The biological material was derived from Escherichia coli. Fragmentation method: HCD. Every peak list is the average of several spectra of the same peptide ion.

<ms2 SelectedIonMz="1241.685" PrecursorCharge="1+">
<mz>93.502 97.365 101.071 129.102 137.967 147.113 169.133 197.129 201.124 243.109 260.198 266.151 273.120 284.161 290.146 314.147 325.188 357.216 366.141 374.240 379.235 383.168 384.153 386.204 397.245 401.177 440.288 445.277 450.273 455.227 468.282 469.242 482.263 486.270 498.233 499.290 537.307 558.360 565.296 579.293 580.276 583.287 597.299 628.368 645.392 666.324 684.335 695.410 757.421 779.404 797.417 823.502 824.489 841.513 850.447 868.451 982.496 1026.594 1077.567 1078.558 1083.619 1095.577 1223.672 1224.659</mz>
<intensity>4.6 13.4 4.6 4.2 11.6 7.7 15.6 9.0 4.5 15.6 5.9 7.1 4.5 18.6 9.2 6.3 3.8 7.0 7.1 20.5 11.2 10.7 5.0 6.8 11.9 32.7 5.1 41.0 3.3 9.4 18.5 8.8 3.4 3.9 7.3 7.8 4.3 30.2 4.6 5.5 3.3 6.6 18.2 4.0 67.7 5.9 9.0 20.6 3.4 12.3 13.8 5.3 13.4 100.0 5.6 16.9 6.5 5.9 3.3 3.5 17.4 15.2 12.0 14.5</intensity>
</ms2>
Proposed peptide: SAGGQPVSLANLK
Estimated probability: 0.99
Explained intensity: 80% | Protein match: Tryptophanase (tnaA, P0A853) | Species: Escherichia coli
Annotated peaks: Q immonium 101.071 | y_1-H2O 129.102 | y_1 147.113 | int(PV-CO) 169.133 | int(PV) 197.129 | int(SL) 201.124 | int(GGQ) 243.109 | y_2 260.198 | int(PVS-H2O) 266.151 | b_4 273.120 | int(PVS) 284.161 | int(AGGQ) 314.147 | int(QPV) 325.188 | y_3 374.240 | int(SLAN) 386.204 | int(PVSL) 397.245 | b_5 401.177 | y_4 445.277 | int(PVSLA) 468.282 | b_6 498.233 | y_5 558.360 | b_7-H2O 579.293 | b_7-NH3 580.276 | b_7 597.299 | y_6-NH3 628.368 | y_6 645.392 | b_8-H2O 666.324 | b_8 684.335 | b_9-H2O 779.404 | b_9 797.417 | y_8-H2O 823.502 | y_8-NH3 824.489 | y_8 841.513 | b_10-H2O 850.447 | b_10 868.451 | b_11 982.496 | y_10 1026.594 | b_12-H2O 1077.567 | b_12-NH3 1078.558 | y_11 1083.619 | b_12 1095.577 | parent-H2O 1223.672 | parent-NH3 1224.659